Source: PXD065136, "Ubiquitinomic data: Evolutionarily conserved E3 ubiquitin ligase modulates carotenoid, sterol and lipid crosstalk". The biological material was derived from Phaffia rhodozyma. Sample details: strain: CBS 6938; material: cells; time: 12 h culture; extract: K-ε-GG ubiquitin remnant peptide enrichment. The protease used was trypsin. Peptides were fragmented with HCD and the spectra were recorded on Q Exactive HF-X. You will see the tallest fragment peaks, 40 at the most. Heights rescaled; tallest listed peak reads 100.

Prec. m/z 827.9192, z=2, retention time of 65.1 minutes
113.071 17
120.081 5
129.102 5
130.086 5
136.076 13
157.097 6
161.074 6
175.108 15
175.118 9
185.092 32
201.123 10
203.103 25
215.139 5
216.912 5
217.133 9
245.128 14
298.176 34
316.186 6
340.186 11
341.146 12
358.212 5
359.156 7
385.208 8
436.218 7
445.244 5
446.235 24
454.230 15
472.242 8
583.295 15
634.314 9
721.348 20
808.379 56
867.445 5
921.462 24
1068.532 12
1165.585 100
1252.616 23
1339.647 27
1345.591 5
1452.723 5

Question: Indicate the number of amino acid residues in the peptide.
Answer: 16 residues in total.

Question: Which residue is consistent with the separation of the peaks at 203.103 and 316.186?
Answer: The observed gap, 113.083, agrees with the residue mass of leucine or isoleucine (L/I), 113.084.

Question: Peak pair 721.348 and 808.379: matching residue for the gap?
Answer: A difference of 87.031 is observed; it matches serine (S), residue mass 87.032.

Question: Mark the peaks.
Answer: y1 (175.118) | y4 (446.235) | y6 (634.314) | y7 (721.348) | y8 (808.379) | y9 (921.462) | y10 (1068.532) | y11 (1165.585) | y11²⁺ (583.295) | y12 (1252.616) | y13 (1339.647) | y14 (1452.723) | b2 (203.103) | b3 (316.186) | b2-H2O (185.092) | b3-H2O (298.176) | b4-H2O (385.208) | b5-H2O (472.242) | a2 (175.108) | internal LS (201.123) | internal TL (215.139) | internal PF-CO (217.133) | internal PF (245.128) | internal PFI (358.212) | internal SPFI (445.244) | imm F (120.081)

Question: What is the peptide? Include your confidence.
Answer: TTLSSPFISSSTPSSR
Posterior probability: 0.99

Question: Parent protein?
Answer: Predicted short chain-type dehydrogenase (A0A0F7SMJ1), residues 213 to 228.